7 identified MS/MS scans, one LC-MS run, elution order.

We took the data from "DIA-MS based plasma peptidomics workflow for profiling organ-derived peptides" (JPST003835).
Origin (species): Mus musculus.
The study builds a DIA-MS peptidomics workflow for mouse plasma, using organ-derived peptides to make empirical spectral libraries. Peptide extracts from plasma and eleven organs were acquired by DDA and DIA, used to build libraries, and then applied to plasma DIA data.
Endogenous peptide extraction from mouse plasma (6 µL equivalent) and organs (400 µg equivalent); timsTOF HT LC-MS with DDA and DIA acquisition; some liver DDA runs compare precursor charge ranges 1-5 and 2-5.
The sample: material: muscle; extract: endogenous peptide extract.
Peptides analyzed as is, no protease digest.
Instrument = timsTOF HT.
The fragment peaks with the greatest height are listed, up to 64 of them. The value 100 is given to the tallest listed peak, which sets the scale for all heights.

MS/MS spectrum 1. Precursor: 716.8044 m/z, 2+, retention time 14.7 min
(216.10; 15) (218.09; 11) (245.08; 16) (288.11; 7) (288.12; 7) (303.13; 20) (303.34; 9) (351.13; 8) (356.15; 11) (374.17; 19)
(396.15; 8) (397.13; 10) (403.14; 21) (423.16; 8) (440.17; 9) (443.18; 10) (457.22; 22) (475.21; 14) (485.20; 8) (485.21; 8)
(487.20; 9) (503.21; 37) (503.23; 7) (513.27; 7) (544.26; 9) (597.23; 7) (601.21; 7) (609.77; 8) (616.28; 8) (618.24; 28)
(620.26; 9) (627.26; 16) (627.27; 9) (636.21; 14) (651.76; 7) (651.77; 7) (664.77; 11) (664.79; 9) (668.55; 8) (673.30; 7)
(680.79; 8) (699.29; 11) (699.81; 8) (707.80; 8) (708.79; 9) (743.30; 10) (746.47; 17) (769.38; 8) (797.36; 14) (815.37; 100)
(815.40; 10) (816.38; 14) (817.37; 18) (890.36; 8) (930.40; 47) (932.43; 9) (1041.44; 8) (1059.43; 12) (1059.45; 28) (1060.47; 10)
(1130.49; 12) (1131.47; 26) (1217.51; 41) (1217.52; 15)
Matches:
1. SQSAEDPSSSHMGI | 99%
PTMs: none
Chemical formula: C56H89N17O25S
Neutral mass: 1431.594 Da
Stretches of unproven order: P7-S9, H11-I14
Assignments:
(216.10; 15) [b2] (218.09; 11) [?] (245.08; 16) [internal-ED] (288.11; 7) [?] (288.12; 7) [internal-SAE] (303.13; 20) [b3] (303.34; 9) [?] (351.13; 8) [?] (356.15; 11) [b4-18] (374.17; 19) [b4]
(396.15; 8) [?] (397.13; 10) [?] (403.14; 21) [internal-SAED] (423.16; 8) [?] (440.17; 9) [?] (443.18; 10) [?] (457.22; 22) [y4] (475.21; 14) [a5] (485.20; 8) [b5-18] (485.21; 8) [?]
(487.20; 9) [?] (503.21; 37) [b5] (503.23; 7) [?] (513.27; 7) [?] (544.26; 9) [y5] (597.23; 7) [?] (601.21; 7) [b6-17] (609.77; 8) [?] (616.28; 8) [?] (618.24; 28) [b6]
(620.26; 9) [?] (627.26; 16) [internal-PSSSHM] (627.27; 9) [?] (636.21; 14) [?] (651.76; 7) [?] (651.77; 7) [?] (664.77; 11) [y13-17(2+)] (664.79; 9) [?] (668.55; 8) [?] (673.30; 7) [y13(2+)]
(680.79; 8) [?] (699.29; 11) [?] (699.81; 8) [?] (707.80; 8) [prec-18(2+)] (708.79; 9) [?] (743.30; 10) [?] (746.47; 17) [?] (769.38; 8) [?] (797.36; 14) [y8-18] (815.37; 100) [y8]
(815.40; 10) [?] (816.38; 14) [?] (817.37; 18) [?] (890.36; 8) [?] (930.40; 47) [y9] (932.43; 9) [?] (1041.44; 8) [y10-18] (1059.43; 12) [?] (1059.45; 28) [y10] (1060.47; 10) [?]
(1130.49; 12) [y11] (1131.47; 26) [?] (1217.51; 41) [y12] (1217.52; 15) [?]

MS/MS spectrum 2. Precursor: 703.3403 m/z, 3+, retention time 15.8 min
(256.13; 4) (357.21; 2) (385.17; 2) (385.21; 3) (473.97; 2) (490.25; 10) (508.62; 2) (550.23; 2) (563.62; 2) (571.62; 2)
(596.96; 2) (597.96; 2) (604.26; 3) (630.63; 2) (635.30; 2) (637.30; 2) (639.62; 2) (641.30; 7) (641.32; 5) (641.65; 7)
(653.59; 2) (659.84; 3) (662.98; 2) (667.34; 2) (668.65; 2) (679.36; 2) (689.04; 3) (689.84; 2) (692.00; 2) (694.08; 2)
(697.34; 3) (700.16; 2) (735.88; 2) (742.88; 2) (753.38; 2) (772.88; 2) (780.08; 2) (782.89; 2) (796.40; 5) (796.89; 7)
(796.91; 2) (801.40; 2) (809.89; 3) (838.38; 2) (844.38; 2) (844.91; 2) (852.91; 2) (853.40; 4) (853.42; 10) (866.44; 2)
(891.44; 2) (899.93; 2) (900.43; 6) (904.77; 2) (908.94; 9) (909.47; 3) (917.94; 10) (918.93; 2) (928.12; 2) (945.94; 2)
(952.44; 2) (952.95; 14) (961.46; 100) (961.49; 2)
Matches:
1. SVSENSWSNFKSKHPSSIS | 90%
PTMs: none
Chemical formula: C91H138N26O32
Neutral mass: 2106.999 Da
Stretches of unproven order: S1-V2, S8-H14, P15-S19
Assignments:
(256.13; 4) [b3-18] (357.21; 2) [?] (385.17; 2) [b4-18] (385.21; 3) [internal-PSSI] (473.97; 2) [?] (490.25; 10) [y5] (508.62; 2) [?] (550.23; 2) [?] (563.62; 2) [?] (571.62; 2) [?]
(596.96; 2) [?] (597.96; 2) [?] (604.26; 3) [b6] (630.63; 2) [?] (635.30; 2) [?] (637.30; 2) [?] (639.62; 2) [?] (641.30; 7) [y17(3+)] (641.32; 5) [?] (641.65; 7) [?]
(653.59; 2) [?] (659.84; 3) [y12(2+)] (662.98; 2) [?] (667.34; 2) [?] (668.65; 2) [?] (679.36; 2) [?] (689.04; 3) [?] (689.84; 2) [?] (692.00; 2) [?] (694.08; 2) [?]
(697.34; 3) [prec-18(3+)] (700.16; 2) [?] (735.88; 2) [?] (742.88; 2) [?] (753.38; 2) [?] (772.88; 2) [?] (780.08; 2) [?] (782.89; 2) [?] (796.40; 5) [y14(2+)] (796.89; 7) [y14(2+) isotope]
(796.91; 2) [?] (801.40; 2) [?] (809.89; 3) [b14(2+)] (838.38; 2) [?] (844.38; 2) [?] (844.91; 2) [?] (852.91; 2) [?] (853.40; 4) [?] (853.42; 10) [y15(2+)] (866.44; 2) [?]
(891.44; 2) [?] (899.93; 2) [?] (900.43; 6) [?] (904.77; 2) [?] (908.94; 9) [y16-18(2+)] (909.47; 3) [?] (917.94; 10) [y16(2+)] (918.93; 2) [?] (928.12; 2) [?] (945.94; 2) [?]
(952.44; 2) [?] (952.95; 14) [y17-17(2+)] (961.46; 100) [y17(2+)] (961.49; 2) [?]

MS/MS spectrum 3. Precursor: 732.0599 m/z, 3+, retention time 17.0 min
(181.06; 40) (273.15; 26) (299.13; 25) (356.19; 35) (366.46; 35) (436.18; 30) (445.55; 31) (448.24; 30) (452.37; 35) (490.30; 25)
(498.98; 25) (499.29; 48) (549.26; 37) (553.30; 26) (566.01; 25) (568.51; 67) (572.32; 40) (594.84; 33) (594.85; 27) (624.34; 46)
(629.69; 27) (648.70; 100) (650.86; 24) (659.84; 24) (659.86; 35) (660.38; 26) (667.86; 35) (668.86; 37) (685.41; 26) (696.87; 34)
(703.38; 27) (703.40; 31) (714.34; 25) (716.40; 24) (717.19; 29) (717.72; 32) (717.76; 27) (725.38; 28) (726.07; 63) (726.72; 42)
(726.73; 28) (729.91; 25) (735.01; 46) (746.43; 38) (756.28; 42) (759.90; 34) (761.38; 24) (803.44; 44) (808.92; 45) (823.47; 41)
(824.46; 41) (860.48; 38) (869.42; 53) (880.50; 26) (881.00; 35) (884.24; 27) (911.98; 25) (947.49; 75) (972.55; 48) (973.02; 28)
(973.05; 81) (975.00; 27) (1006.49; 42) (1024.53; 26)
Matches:
1. SYGQLKSGGQLKSGGPAFGQVK | 99%
PTMs: none
Chemical formula: C97H156N28O30
Neutral mass: 2193.158 Da
Stretches of unproven order: S1-Y2, K6-Q10, L11-K12, P16-A17, F18-Q20
Assignments:
(181.06; 40) [?] (273.15; 26) [internal-KSG] (299.13; 25) [?] (356.19; 35) [?] (366.46; 35) [?] (436.18; 30) [b4] (445.55; 31) [?] (448.24; 30) [?] (452.37; 35) [?] (490.30; 25) [?]
(498.98; 25) [?] (499.29; 48) [?] (549.26; 37) [b5] (553.30; 26) [?] (566.01; 25) [?] (568.51; 67) [?] (572.32; 40) [?] (594.84; 33) [y12(2+)] (594.85; 27) [?] (624.34; 46) [b12(2+)]
(629.69; 27) [y19(3+)] (648.70; 100) [y20(3+)] (650.86; 24) [?] (659.84; 24) [?] (659.86; 35) [?] (660.38; 26) [?] (667.86; 35) [b13(2+)] (668.86; 37) [?] (685.41; 26) [?] (696.87; 34) [?]
(703.38; 27) [?] (703.40; 31) [?] (714.34; 25) [?] (716.40; 24) [?] (717.19; 29) [?] (717.72; 32) [?] (717.76; 27) [?] (725.38; 28) [?] (726.07; 63) [prec-18(3+)] (726.72; 42) [?]
(726.73; 28) [?] (729.91; 25) [?] (735.01; 46) [?] (746.43; 38) [y7] (756.28; 42) [?] (759.90; 34) [?] (761.38; 24) [?] (803.44; 44) [y8] (808.92; 45) [b17(2+)] (823.47; 41) [y17(2+)]
(824.46; 41) [?] (860.48; 38) [y9] (869.42; 53) [?] (880.50; 26) [?] (881.00; 35) [?] (884.24; 27) [?] (911.98; 25) [?] (947.49; 75) [y10] (972.55; 48) [y20(2+)] (973.02; 28) [?]
(973.05; 81) [y20(2+) isotope] (975.00; 27) [b20(2+)] (1006.49; 42) [b10] (1024.53; 26) [b21(2+)]

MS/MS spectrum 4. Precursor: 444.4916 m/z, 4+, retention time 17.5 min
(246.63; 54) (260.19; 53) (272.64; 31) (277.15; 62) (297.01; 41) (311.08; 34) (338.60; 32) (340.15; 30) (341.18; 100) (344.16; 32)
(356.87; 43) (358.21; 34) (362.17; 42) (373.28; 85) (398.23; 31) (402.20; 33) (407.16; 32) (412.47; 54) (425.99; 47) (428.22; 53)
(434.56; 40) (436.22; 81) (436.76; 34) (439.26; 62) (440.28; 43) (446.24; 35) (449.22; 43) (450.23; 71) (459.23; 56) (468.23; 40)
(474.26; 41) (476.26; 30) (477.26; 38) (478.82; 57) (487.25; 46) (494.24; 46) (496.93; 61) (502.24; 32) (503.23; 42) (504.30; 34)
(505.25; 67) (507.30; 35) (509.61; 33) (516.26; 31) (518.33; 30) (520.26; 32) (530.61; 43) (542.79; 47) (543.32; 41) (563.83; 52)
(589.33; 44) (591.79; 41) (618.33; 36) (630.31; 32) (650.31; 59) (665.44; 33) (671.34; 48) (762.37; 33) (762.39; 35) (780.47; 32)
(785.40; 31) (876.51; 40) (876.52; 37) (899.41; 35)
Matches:
1. GGKNYELHPDKYILK | 90%
PTMs: none
Chemical formula: C82H127N21O23
Neutral mass: 1773.937 Da
Stretches of unproven order: G1-Y5, P9-Y12, L14-K15
Assignments:
(246.63; 54) [?] (260.19; 53) [y2] (272.64; 31) [?] (277.15; 62) [?] (297.01; 41) [?] (311.08; 34) [?] (338.60; 32) [?] (340.15; 30) [?] (341.18; 100) [?] (344.16; 32) [?]
(356.87; 43) [?] (358.21; 34) [?] (362.17; 42) [?] (373.28; 85) [y3] (398.23; 31) [?] (402.20; 33) [?] (407.16; 32) [?] (412.47; 54) [?] (425.99; 47) [?] (428.22; 53) [?]
(434.56; 40) [?] (436.22; 81) [?] (436.76; 34) [?] (439.26; 62) [?] (440.28; 43) [?] (446.24; 35) [?] (449.22; 43) [?] (450.23; 71) [b8(2+)] (459.23; 56) [?] (468.23; 40) [b12(3+)]
(474.26; 41) [?] (476.26; 30) [?] (477.26; 38) [?] (478.82; 57) [?] (487.25; 46) [?] (494.24; 46) [?] (496.93; 61) [?] (502.24; 32) [b5-18] (503.23; 42) [b5-17] (504.30; 34) [?]
(505.25; 67) [?] (507.30; 35) [y8(2+)] (509.61; 33) [?] (516.26; 31) [?] (518.33; 30) [?] (520.26; 32) [b5] (530.61; 43) [?] (542.79; 47) [?] (543.32; 41) [?] (563.83; 52) [y9(2+)]
(589.33; 44) [?] (591.79; 41) [?] (618.33; 36) [?] (630.31; 32) [?] (650.31; 59) [?] (665.44; 33) [?] (671.34; 48) [?] (762.37; 33) [b7] (762.39; 35) [?] (780.47; 32) [?]
(785.40; 31) [?] (876.51; 40) [?] (876.52; 37) [y7] (899.41; 35) [?]

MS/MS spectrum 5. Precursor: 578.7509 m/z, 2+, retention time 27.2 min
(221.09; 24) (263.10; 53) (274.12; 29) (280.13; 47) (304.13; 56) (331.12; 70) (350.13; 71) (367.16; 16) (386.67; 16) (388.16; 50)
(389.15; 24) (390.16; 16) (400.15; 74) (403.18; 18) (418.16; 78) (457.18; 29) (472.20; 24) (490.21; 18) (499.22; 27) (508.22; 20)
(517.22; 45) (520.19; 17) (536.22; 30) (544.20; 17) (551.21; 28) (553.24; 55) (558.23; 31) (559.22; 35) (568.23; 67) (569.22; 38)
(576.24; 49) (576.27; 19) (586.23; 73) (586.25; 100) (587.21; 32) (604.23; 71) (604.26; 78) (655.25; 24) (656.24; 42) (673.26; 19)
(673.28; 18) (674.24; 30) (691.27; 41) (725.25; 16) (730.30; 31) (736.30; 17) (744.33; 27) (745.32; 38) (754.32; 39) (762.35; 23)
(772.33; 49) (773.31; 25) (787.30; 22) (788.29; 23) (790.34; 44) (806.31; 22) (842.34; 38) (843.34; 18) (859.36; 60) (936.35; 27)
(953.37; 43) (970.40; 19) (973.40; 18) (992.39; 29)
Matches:
1. SVSENSWSNF | 99%
PTMs: none
Chemical formula: C50H69N13O19
Neutral mass: 1155.487 Da
Stretches of unproven order: S1-V2, S3-E4, N9-F10
Assignments:
(221.09; 24) [?] (263.10; 53) [y2-17] (274.12; 29) [?] (280.13; 47) [y2] (304.13; 56) [?] (331.12; 70) [internal-SEN] (350.13; 71) [y3-17] (367.16; 16) [y3] (386.67; 16) [?] (388.16; 50) [internal-NSW]
(389.15; 24) [?] (390.16; 16) [?] (400.15; 74) [?] (403.18; 18) [b4] (418.16; 78) [internal-SENS] (457.18; 29) [?] (472.20; 24) [?] (490.21; 18) [?] (499.22; 27) [b5-18] (508.22; 20) [?]
(517.22; 45) [b5] (520.19; 17) [?] (536.22; 30) [y4-17] (544.20; 17) [?] (551.21; 28) [?] (553.24; 55) [y4] (558.23; 31) [?] (559.22; 35) [?] (568.23; 67) [?] (569.22; 38) [?]
(576.24; 49) [?] (576.27; 19) [a6] (586.23; 73) [?] (586.25; 100) [b6-18] (587.21; 32) [?] (604.23; 71) [?] (604.26; 78) [b6] (655.25; 24) [?] (656.24; 42) [?] (673.26; 19) [?]
(673.28; 18) [?] (674.24; 30) [?] (691.27; 41) [?] (725.25; 16) [?] (730.30; 31) [?] (736.30; 17) [y6-18] (744.33; 27) [?] (745.32; 38) [?] (754.32; 39) [y6] (762.35; 23) [a7]
(772.33; 49) [b7-18] (773.31; 25) [b7-17] (787.30; 22) [?] (788.29; 23) [?] (790.34; 44) [b7] (806.31; 22) [?] (842.34; 38) [?] (843.34; 18) [?] (859.36; 60) [b8-18] (936.35; 27) [?]
(953.37; 43) [y8-17] (970.40; 19) [y8] (973.40; 18) [b9-18] (992.39; 29) [?]

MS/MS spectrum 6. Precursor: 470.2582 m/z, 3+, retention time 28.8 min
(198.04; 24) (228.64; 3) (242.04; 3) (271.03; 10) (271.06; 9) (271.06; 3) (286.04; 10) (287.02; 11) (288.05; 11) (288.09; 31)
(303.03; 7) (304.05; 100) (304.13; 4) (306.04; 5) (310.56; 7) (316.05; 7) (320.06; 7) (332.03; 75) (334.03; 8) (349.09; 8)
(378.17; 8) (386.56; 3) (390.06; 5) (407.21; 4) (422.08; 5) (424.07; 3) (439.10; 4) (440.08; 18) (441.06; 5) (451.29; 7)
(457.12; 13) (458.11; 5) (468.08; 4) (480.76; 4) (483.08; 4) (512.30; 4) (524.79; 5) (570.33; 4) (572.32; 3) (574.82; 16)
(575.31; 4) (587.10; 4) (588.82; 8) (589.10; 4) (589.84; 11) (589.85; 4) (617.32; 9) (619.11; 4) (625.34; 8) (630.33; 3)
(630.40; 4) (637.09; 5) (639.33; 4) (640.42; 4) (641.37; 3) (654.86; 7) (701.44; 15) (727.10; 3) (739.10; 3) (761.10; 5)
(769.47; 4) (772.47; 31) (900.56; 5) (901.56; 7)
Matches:
1. TEFMKAAARGLTL | 90%
PTMs: none
Chemical formula: C62H105N17O18S
Neutral mass: 1407.753 Da
Stretches of unproven order: T1-E2, A8-L11
Assignments:
(198.04; 24) [?] (228.64; 3) [?] (242.04; 3) [?] (271.03; 10) [?] (271.06; 9) [?] (271.06; 3) [?] (286.04; 10) [?] (287.02; 11) [?] (288.05; 11) [?] (288.09; 31) [?]
(303.03; 7) [?] (304.05; 100) [?] (304.13; 4) [?] (306.04; 5) [?] (310.56; 7) [?] (316.05; 7) [?] (320.06; 7) [?] (332.03; 75) [?] (334.03; 8) [?] (349.09; 8) [?]
(378.17; 8) [b3] (386.56; 3) [?] (390.06; 5) [?] (407.21; 4) [?] (422.08; 5) [?] (424.07; 3) [?] (439.10; 4) [?] (440.08; 18) [?] (441.06; 5) [?] (451.29; 7) [?]
(457.12; 13) [?] (458.11; 5) [?] (468.08; 4) [?] (480.76; 4) [?] (483.08; 4) [?] (512.30; 4) [?] (524.79; 5) [?] (570.33; 4) [?] (572.32; 3) [?] (574.82; 16) [?]
(575.31; 4) [?] (587.10; 4) [?] (588.82; 8) [b11(2+)] (589.10; 4) [?] (589.84; 11) [y11(2+)] (589.85; 4) [?] (617.32; 9) [?] (619.11; 4) [?] (625.34; 8) [?] (630.33; 3) [b12-18(2+)]
(630.40; 4) [y6] (637.09; 5) [?] (639.33; 4) [b12(2+)] (640.42; 4) [?] (641.37; 3) [?] (654.86; 7) [?] (701.44; 15) [y7] (727.10; 3) [?] (739.10; 3) [?] (761.10; 5) [?]
(769.47; 4) [?] (772.47; 31) [y8] (900.56; 5) [y9] (901.56; 7) [?]

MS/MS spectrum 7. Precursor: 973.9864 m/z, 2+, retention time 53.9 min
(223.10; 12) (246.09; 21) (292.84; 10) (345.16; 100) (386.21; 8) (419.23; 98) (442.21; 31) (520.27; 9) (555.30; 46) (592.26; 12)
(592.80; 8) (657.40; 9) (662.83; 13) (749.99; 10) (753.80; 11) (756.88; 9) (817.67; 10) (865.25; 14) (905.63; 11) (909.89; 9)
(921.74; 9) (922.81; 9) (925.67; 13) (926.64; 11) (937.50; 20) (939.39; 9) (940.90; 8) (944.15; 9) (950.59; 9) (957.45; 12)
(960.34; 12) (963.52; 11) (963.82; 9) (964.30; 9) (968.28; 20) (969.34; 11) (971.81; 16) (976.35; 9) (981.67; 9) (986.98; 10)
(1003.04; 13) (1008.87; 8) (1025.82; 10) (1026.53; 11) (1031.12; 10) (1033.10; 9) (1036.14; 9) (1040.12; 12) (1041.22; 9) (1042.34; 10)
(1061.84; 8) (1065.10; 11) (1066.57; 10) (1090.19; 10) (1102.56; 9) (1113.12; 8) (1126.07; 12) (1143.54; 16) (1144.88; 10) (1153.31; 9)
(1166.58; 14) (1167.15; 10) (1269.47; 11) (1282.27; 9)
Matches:
1. NMVPIPWVSGTSASTPVFG | 90%
PTMs: none
Chemical formula: C89H135N21O26S
Neutral mass: 1945.958 Da
Stretches of unproven order: N1-M2, P6-V8, S9-S14, P16-V17, F18-G19
Assignments:
(223.10; 12) [y2] (246.09; 21) [b2] (292.84; 10) [?] (345.16; 100) [b3] (386.21; 8) [?] (419.23; 98) [y4] (442.21; 31) [b4] (520.27; 9) [y5] (555.30; 46) [b5] (592.26; 12) [?]
(592.80; 8) [?] (657.40; 9) [?] (662.83; 13) [?] (749.99; 10) [?] (753.80; 11) [?] (756.88; 9) [?] (817.67; 10) [?] (865.25; 14) [?] (905.63; 11) [?] (909.89; 9) [?]
(921.74; 9) [?] (922.81; 9) [?] (925.67; 13) [?] (926.64; 11) [?] (937.50; 20) [b8] (939.39; 9) [?] (940.90; 8) [?] (944.15; 9) [?] (950.59; 9) [?] (957.45; 12) [?]
(960.34; 12) [?] (963.52; 11) [?] (963.82; 9) [?] (964.30; 9) [?] (968.28; 20) [?] (969.34; 11) [?] (971.81; 16) [?] (976.35; 9) [?] (981.67; 9) [?] (986.98; 10) [?]
(1003.04; 13) [?] (1008.87; 8) [?] (1025.82; 10) [?] (1026.53; 11) [?] (1031.12; 10) [?] (1033.10; 9) [?] (1036.14; 9) [?] (1040.12; 12) [?] (1041.22; 9) [?] (1042.34; 10) [?]
(1061.84; 8) [?] (1065.10; 11) [?] (1066.57; 10) [?] (1090.19; 10) [?] (1102.56; 9) [?] (1113.12; 8) [?] (1126.07; 12) [?] (1143.54; 16) [?] (1144.88; 10) [?] (1153.31; 9) [?]
(1166.58; 14) [?] (1167.15; 10) [?] (1269.47; 11) [?] (1282.27; 9) [?]